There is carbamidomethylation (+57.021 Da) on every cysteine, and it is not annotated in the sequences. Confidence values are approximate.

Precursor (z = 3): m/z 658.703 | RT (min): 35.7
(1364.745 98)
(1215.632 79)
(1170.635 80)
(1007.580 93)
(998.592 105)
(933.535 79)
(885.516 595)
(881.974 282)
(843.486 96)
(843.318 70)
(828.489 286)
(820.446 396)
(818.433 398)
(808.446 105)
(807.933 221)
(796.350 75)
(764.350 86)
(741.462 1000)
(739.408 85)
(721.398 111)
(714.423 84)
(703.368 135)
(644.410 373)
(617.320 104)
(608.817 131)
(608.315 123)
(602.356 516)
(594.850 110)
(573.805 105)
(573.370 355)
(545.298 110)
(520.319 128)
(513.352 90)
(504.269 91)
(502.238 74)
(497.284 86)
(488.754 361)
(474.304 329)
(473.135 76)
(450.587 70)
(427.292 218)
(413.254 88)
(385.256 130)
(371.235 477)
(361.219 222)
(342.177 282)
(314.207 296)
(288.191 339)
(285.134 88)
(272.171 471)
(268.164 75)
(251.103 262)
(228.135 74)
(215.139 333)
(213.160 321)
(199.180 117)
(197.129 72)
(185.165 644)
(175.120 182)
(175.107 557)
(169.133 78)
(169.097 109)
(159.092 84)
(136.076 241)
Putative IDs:
  LVFHIGHGDLGSPAVLVSR 99%
Mods: none | Monoisotopic mass: 1973.0847 Da | Intensity explained: 50% | Source protein: GDH/6PGL endoplasmic bifunctional protein (H6PD, O95479) | Observed mass: 1973.087 Da | Order taken from the database: L1-V2, G6-H7, G8-D9, V17-S18
Interpreted peaks:
| m/z | ion |
|---|---|
| 169.097 | int PA |
| 175.120 | y1 |
| 185.165 | a2 |
| 213.160 | b2 |
| 268.164 | int PAV |
| 285.134 | int FH |
| 361.219 | y3 |
| 371.235 | y7++ |
| 474.304 | y4 |
| 488.754 | b9++ |
| 497.284 | b4 |
| 545.298 | b10++ |
| 573.370 | y5 |
| 573.805 | b11++ |
| 608.315 | b12-H2O++ |
| 608.817 | b12-H2O++ 13C |
| 617.320 | b12++ |
| 644.410 | y6 |
| 739.408 | y15++ |
| 741.462 | y7 |
| 807.933 | y16++ |
| 828.489 | y8 |
| 885.516 | y9 |
| 998.592 | y10 |
| 1170.635 | y12 |
| 1215.632 | b12-H2O |
| 1364.745 | y14 |

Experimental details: The sample comes from Homo sapiens. Sample conditions: run type: fraction series; strain: Hep3B; material: cells; health: hepatocellular carcinoma; method: Q Exactive, data-dependent LC-MS/MS; fraction: fraction 18. For these spectra the fragmentation method was HCD.